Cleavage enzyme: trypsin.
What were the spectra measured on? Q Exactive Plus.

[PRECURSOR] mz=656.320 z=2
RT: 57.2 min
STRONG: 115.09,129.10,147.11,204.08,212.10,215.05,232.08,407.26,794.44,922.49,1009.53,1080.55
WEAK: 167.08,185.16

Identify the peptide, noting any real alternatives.
AC[+57.0215]ASQTNATFLK [near certain]

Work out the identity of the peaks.
147.11 -> y1 | 407.26 -> y3 | 794.44 -> y7 | 922.49 -> y8 | 1009.53 -> y9 | 1080.55 -> y10 | 232.08 -> b2 | 129.10 -> y1-H2O | 204.08 -> a2

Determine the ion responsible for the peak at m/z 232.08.
Assignment for m/z 232.08: b2, i.e. the first 2 residues (AC), charge 1+.

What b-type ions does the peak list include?
b2.